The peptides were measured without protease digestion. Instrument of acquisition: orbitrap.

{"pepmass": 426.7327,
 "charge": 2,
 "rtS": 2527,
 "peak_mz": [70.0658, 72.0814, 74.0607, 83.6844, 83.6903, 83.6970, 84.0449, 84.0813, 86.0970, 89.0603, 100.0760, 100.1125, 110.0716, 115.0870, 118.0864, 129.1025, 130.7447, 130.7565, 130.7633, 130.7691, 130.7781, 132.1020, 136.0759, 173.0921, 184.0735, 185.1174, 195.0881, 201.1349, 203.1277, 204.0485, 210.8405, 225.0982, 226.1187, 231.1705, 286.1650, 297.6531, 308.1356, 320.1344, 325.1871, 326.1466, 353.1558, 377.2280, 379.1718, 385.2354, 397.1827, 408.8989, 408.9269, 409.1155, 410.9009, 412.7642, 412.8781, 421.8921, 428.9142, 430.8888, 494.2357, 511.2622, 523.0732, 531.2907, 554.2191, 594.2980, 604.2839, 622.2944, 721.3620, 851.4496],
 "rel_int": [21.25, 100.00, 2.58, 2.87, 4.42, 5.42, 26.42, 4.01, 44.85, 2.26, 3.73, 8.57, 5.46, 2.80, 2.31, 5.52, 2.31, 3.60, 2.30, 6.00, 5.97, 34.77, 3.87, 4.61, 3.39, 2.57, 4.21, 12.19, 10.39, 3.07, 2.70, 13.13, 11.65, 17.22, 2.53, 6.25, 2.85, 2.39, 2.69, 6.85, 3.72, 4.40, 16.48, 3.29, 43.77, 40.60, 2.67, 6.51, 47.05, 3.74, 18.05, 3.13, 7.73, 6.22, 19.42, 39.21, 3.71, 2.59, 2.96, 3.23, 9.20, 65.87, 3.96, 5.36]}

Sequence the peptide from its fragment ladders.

The precursor m/z of 426.7327 at charge 2+ translates to a neutral mass of 851.451 Da.

b fragments, read from the N-terminus, starting with one proton (1.007):
b2 225.0982: +224.0909 = possibly H + S (order not shown)
b3 326.1466: +101.0484 = T
b4 397.1827: +71.0361 = A
b5 494.2357: +97.0530 = P
b6 622.2944: +128.0587 = Q
b7 721.3620: +99.0676 = V
Remainder from the last b ion to MH+ minus water: 113.09 = L/I

Sequence with mass gaps: (224.0909 Da)TAPQVL. L = Leu or Ile.

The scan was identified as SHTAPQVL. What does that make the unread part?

- SH: calculated 224.091, observed 224.0909
The whole peptide comes to 851.450 Da, against 851.451 measured.

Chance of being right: 99%
Annotation: 72.0814 [imm V] | 622.2944 [b6] | 86.0970 [imm L/I] | 397.1827 [b4] | 132.1020 [y1] | 84.0449 [imm Q-NH3] | 70.0658 [imm P] | 494.2357 [b5] | 231.1705 [y2] | 379.1718 [b4-H2O] | 225.0982 [b2] | 226.1187 [internal-PQ] | 604.2839 [b6-H2O] | 326.1466 [b3] | 110.0716 [imm H] | 173.0921 [internal-TA] | 721.3620 [b7] | 594.2980 [a6] | 308.1356 [b3-H2O] | 325.1871 [internal-PQV] | 74.0607 [imm T]